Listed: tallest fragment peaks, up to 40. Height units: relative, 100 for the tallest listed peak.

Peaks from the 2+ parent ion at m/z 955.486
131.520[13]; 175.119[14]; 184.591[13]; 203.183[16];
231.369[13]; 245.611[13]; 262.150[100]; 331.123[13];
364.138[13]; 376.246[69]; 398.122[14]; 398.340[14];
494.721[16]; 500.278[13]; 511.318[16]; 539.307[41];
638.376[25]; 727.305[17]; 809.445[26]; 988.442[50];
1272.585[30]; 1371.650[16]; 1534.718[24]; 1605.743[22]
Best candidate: (+304.21)-AYVGNLPWQAEDSR (99%)
Calculated mass: 1908.9637 Da | Explained intensity: 71% | Bond coverage: 7 of 13 | Measured neutral mass: 1908.957 Da | Residues the ladder does not order: G4-N5, P7-D12
Peaks accounted for: y2 = 262.150, b1 = 376.246, y8 = 988.442, b2 = 539.307, y11 = 1272.585, b5 = 809.445, b3 = 638.376, y13 = 1534.718, y8++ = 494.721, y12 = 1371.650, a2 = 511.318, y1 = 175.119

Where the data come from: Organism of origin: Triticum aestivum. Sample details: strain: near-isogenic line pair qDSI.4B.1-8; material: flag leaf; time: 7 days after anthesis; fraction: 8. Proteolysis: trypsin. What were the spectra measured on? Q Exactive HF.